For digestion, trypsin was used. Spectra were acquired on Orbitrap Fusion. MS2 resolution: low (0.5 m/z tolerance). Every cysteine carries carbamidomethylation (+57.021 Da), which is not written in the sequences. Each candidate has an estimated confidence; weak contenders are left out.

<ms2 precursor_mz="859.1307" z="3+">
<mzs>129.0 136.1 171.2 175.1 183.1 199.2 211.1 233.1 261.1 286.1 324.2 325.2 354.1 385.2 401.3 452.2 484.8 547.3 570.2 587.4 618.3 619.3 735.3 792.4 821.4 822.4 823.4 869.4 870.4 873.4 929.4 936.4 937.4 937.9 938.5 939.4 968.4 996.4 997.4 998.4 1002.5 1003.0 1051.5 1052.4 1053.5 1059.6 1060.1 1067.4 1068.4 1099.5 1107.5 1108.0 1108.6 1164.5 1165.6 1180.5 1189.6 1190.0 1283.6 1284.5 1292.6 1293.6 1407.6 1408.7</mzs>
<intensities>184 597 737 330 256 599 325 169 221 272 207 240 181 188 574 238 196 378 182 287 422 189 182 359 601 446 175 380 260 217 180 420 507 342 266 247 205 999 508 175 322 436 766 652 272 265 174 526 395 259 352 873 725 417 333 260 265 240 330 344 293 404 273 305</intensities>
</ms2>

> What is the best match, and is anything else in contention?
VVYPLLQQNLDKLDDSFADILR
Probability: 0.99

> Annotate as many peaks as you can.
136.1 is Y immonium, 171.2 is a2, 175.1 is y1, 199.2 is b2, 401.3 is y3, 570.2 is y5-NH3, 587.4 is y5, 821.4 is y7, 873.4 is y15-NH3++ or y15-H2O++, 936.4 is y8, 1003.0 is y17++, 1051.5 is y9, 1052.4 is y9 iso1, 1059.6 is y18++, 1108.0 is y19++, 1164.5 is y10, 1165.6 is y10 iso1, 1189.6 is y20++, 1283.6 is b11, 1292.6 is y11, 1407.6 is y12

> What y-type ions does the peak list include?
y1, y3, y5, y7, y8, y9, y10, y11, y12, y17, y18, y19 and y20.